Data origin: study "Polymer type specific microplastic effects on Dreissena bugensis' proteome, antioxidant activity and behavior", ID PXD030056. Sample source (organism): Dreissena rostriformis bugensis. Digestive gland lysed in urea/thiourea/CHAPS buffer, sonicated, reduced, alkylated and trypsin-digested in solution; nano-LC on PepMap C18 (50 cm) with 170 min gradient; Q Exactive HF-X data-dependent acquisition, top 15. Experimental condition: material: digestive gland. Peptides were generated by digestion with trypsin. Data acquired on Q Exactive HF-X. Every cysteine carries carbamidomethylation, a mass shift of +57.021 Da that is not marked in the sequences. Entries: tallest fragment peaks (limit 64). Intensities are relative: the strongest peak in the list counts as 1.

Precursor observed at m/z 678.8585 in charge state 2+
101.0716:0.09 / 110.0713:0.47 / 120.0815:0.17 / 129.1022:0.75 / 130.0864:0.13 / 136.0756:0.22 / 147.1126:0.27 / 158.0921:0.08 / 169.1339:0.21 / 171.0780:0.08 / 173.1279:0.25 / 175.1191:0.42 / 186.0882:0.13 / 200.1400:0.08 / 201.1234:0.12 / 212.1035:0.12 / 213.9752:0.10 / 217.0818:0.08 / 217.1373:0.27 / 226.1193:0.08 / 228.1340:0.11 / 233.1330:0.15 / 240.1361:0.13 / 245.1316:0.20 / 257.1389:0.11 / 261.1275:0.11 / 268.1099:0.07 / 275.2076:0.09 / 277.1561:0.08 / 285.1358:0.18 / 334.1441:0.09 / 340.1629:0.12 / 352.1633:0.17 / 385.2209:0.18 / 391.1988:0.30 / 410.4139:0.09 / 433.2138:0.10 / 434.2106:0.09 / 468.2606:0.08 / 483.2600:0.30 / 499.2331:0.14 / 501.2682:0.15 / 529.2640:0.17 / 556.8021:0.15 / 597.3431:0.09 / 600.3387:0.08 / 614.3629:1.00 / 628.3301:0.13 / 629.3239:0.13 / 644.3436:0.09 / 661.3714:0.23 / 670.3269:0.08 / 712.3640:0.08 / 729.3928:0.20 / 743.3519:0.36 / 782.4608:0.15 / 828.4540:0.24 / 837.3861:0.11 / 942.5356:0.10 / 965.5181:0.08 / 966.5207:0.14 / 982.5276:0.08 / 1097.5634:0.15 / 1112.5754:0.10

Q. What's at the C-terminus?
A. Residue: lysine (K).

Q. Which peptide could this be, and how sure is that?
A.
#1 LMFHVDPNQKK | 99%

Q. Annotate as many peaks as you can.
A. immonium Q 101.07 | immonium H 110.07 | immonium F 120.08 | y1-H2O 129.10 | y1-NH3 130.09 | y1 147.11 | internal-PN 212.10 | a2 217.14 | b2 245.13 | internal-FH-CO 257.14 | y2 275.21 | internal-FH 285.14 | internal-PNQ 340.16 | internal-HVD 352.16 | y8++ 483.26 | internal-FHVD 499.23 | b4 529.26 | y9++ 556.80 | y5-NH3 597.34 | y5 614.36 | b5 628.33 | y6-NH3 712.36 | y6 729.39 | b6 743.35 | y7 828.45 | y8 965.52 | y9 1112.58